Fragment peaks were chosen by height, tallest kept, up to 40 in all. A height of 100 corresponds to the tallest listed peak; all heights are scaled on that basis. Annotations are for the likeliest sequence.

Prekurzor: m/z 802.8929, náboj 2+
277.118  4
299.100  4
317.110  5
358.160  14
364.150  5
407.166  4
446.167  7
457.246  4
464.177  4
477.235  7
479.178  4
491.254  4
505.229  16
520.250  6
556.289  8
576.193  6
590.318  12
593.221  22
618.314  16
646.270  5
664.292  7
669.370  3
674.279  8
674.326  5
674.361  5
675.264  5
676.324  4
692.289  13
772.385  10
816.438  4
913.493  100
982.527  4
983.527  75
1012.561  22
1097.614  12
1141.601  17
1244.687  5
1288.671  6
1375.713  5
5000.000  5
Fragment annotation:
y4 556.289
y5 +I 669.370
y6 +F 816.438
y7 +P 913.493
y7^2+ 457.246
y8 +V 1012.561
y9 +E 1141.601
y10 +F 1288.671
y11 +S 1375.713
b3 +NDS 317.110
b4 +F 464.177
b5 +E 593.221
b6 +V 692.289
b3-18 299.100
b4-18 446.167
b5-17 576.193
b6-18 674.279
b6-17 675.264
a6 664.292
FE internal 277.118
SFE internal 364.150
DSFE internal 479.178
Suggested sequence: NDSFEVPFIAFYR
Assignment confidence: 0.99
Lower-ranked matches: none
Modifications: none; Formula: C77H105N17O21; Backbone bonds with an ion: 8 of 12; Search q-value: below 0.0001; Residues whose order the peaks leave open: N1-D2, A10-R13

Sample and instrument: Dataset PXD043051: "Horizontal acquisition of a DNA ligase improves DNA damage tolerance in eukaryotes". Biological source: Adineta vaga. Protease: trypsin. Instrument = timsTOF Pro.